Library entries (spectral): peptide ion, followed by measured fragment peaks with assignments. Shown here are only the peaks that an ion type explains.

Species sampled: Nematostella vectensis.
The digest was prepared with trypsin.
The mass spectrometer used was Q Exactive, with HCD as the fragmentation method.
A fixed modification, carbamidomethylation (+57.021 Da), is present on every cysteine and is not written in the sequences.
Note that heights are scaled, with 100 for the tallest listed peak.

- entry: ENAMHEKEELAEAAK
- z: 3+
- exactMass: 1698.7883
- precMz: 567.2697
m/e               RelativeIntensity ion
129.102           100               y1-H2O
130.086           27                y1-NH3
147.113           32                y1
218.150           16                y2
226.082           18                b2-H2O
244.092           6                 b2
272.123           4                 internal AEA
289.186           16                y3
297.119           16                b3-H2O
418.230           7                 y4
486.244           5                 y13^3+
489.265           26                y5
524.256           4                 y14^3+
540.725           5                 b9-H2O^2+
550.286           4                 y10-H2O^2+
559.296           13                y10^2+
561.268           53                parent-H2O^3+
565.219           6                 b5-H2O
602.356           20                y6
627.821           27                y11^2+
693.341           13                y12^2+
694.257           7                 b6-H2O
697.810           4                 b12-NH3^2+
728.861           23                y13^2+
731.394           17                y7
785.871           6                 y14^2+
860.443           14                y8
988.541           4                 y9
Confidence in the match: 99%

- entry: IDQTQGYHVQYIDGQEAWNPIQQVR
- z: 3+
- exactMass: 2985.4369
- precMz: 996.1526
m/e               RelativeIntensity ion
211.145           2                 internal PI
212.103           3                 internal NP
229.119           6                 b2
237.136           1                 internal HV
244.092           3                 internal DQ
257.161           1                 y2-NH3
258.125           3                 internal AW
274.187           9                 y2
277.152           2                 internal YI
301.116           3                 internal DGQ
315.129           3                 internal GQE
329.145           2                 internal QEA
339.203           2                 internal PIQ
357.177           6                 b3
370.724           10                y6^2+
402.248           13                y3
427.746           2                 y7^2+
430.158           2                 internal DGQE
440.215           2                 b4-H2O
458.223           2                 b4
530.306           20                y4
577.276           2                 b10-NH3^2+
586.288           3                 b5
643.297           2                 b6
643.390           5                 y5
667.313           3                 b11^2+
723.412           3                 y6-NH3
740.441           100               y6
837.460           3                 y7-NH3
854.484           62                y7
915.437           3                 a8
929.427           6                 b16-H2O^2+
938.425           3                 b16^2+
943.426           7                 b8
1040.562          48                y8
1042.509          17                b9
1111.603          26                y9
1170.557          15                b10
1172.552          3                 b20^2+
1240.637          15                y10
1315.632          3                 y22^2+
1333.620          15                b11
1425.738          6                 y12
1446.700          12                b12
1540.748          9                 y13
1561.728          9                 b13
1946.883          2                 b17
2247.040          2                 b19
Confidence in the match: 99%

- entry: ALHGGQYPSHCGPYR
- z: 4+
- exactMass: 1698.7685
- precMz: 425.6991
m/e               RelativeIntensity ion
136.076           100               immonium Y
157.097           5                 internal PS-CO
157.134           3                 a2
175.119           10                y1
185.092           4                 internal PS
186.087           1                 internal GQ
195.088           6                 internal HG
207.087           3                 internal SH-H2O
225.098           12                internal SH
243.109           2                 internal GGQ
251.150           7                 internal LH
252.110           2                 internal HGG
274.134           3                 b6-NH3^2+
282.647           1                 b6^2+
298.097           3                 internal HC
304.140           4                 internal PSH-H2O
304.176           4                 b3-H2O
322.151           4                 internal PSH
322.187           12                b3
325.148           12                y8^3+
338.182           3                 y2
379.208           3                 b4
380.167           8                 internal HGGQ
395.176           44                y6^2+
418.210           1                 y3-NH3
435.236           8                 y3
436.230           7                 b5
438.693           27                y7^2+
478.213           5                 y8-H2O^2+
482.182           1                 internal PSHC
487.219           69                y8^2+
492.256           27                y4
505.890           1                 y13^3+
536.292           6                 a6
546.282           1                 b6-H2O
564.289           37                b6
568.749           7                 y9^2+
635.264           5                 y5-NH3
652.287           44                y5
681.289           3                 y12-NH3^2+
727.352           1                 b7
789.348           12                y6
876.376           15                y7
973.432           3                 y8
Confidence in the match: 99%

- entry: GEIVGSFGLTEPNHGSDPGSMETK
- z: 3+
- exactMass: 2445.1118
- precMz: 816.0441
m/e               RelativeIntensity ion
187.071           44                b2
248.161           19                y2
272.161           12                a3
300.155           59                b3
349.149           4                 internal GSFG
359.193           3                 y3-H2O
377.205           4                 y3
502.200           5                 internal PGSME
543.281           3                 b6
608.240           13                internal PNHGSD
678.798           16                y13^2+
731.342           4                 y7-H2O
734.308           4                 y14-H2O^2+
749.349           100               y7
793.842           12                y15^2+
850.384           4                 y16^2+
878.900           17                y17^2+
952.422           20                y18^2+
995.937           5                 y19^2+
996.444           12                y19^2+ isotope
1008.428          18                y10
1015.447          5                 y20-H2O^2+
1024.458          50                y20^2+
1073.983          18                y21^2+
1356.575          24                y13
Confidence in the match: 99%